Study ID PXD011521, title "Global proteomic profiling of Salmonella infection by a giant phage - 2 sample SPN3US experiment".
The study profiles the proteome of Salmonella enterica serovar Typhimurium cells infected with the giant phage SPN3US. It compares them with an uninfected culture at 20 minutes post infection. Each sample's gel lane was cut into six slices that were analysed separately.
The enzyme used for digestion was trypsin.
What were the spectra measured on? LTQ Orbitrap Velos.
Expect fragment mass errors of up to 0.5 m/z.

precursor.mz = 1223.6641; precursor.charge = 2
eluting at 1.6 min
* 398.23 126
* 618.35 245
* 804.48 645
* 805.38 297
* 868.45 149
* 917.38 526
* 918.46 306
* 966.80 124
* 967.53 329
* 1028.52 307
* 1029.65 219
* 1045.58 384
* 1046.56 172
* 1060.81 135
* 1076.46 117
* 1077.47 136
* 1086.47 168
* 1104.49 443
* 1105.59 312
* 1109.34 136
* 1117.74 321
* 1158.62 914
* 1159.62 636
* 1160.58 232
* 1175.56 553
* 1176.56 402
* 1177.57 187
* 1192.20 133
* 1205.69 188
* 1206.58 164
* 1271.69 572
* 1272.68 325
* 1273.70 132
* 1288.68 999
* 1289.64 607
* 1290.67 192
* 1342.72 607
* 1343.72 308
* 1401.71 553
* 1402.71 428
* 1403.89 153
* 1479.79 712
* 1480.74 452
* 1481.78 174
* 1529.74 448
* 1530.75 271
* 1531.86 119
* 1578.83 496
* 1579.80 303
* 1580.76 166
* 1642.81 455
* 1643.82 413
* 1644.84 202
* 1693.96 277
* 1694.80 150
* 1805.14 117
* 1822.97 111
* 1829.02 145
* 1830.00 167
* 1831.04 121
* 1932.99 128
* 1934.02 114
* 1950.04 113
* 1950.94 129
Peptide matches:
- LVNAVQQDVHAILQLGETQIEK: 0.99
Mods: none
Theoretical neutral mass: 2445.3227 Da
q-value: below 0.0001
Measured neutral mass: 2445.314 Da
Order taken from the database: L1-V2, G16-E17, T18-K22
Interpreted peaks:
  398.23 b4
  618.35 y5
  804.48 y7
  805.38 y7 isotope
  868.45 b8
  917.38 y8
  918.46 y8 isotope
  967.53 b9
  1028.52 y9-NH3
  1029.65 y9-NH3 isotope
  1045.58 y9
  1046.56 y9 isotope
  1060.81 y19++
  1076.46 a10
  1086.47 b10-H2O
  1104.49 b10
  1105.59 b10 isotope
  1117.74 y20++
  1158.62 y10
  1159.62 y10 isotope
  1175.56 b11
  1176.56 b11 isotope
  1271.69 y11
  1272.68 y11 isotope
  1288.68 b12
  1289.64 b12 isotope
  1342.72 y12
  1343.72 y12 isotope
  1401.71 b13
  1402.71 b13 isotope
  1479.79 y13
  1480.74 y13 isotope
  1529.74 b14
  1530.75 b14 isotope
  1578.83 y14
  1579.80 y14 isotope
  1642.81 b15
  1643.82 b15 isotope
  1693.96 y15
  1694.80 y15 isotope
  1829.02 b17
  1830.00 b17 isotope
  1932.99 y17-NH3
  1934.02 y17-NH3 isotope
  1950.04 y17
  1950.94 y17 isotope